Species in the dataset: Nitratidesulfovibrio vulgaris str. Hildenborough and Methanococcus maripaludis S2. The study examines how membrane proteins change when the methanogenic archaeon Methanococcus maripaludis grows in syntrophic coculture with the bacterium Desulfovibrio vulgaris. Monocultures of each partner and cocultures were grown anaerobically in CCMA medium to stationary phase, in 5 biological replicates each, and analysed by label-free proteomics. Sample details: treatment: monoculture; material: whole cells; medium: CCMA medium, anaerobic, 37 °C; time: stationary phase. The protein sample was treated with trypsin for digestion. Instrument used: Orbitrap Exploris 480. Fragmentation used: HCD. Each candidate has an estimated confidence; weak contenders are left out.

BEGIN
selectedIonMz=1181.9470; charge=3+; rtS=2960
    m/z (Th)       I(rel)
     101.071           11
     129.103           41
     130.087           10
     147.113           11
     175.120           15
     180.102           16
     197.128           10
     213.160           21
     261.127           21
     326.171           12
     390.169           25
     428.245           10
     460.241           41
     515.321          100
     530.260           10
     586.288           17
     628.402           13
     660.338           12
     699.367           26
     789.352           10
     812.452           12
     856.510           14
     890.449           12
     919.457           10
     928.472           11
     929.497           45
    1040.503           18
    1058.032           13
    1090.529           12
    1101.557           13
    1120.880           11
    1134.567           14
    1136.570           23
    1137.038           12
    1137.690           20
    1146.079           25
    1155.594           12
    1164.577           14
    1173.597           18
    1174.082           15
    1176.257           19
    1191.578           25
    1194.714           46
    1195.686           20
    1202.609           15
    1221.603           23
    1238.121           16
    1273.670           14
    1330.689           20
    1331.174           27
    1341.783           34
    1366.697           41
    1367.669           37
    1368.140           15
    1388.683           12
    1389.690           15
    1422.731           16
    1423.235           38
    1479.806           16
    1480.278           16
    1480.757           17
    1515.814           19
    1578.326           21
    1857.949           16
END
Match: LM[Oxidation]EPVILAGEALSN[Deamidated]IDVDIDVKGGGIVSQMDATR
Certainty: more likely than not, 75%
Observed mass: 3542.819 Da
Fragment matches: 101.07 [Imm-Q], 175.12 [y1], 197.13 [b2-64], 261.13 [b2], 326.17 [b3-64], 390.17 [b3], 530.26 [y10-18(2+)], 586.29 [b5], 660.34 [y13(2+)], 699.37 [b6], 812.45 [b7], 1134.57 [y11], 1137.04 [y22-18(2+)], 1146.08 [y22(2+)], 1176.26 [precursor-17(3+)], 1191.58 [y12], 1202.61 [y23(2+)], 1238.12 [y24(2+)], 1331.17 [y26(2+)], 1366.70 [y27(2+)], 1423.24 [y28(2+)]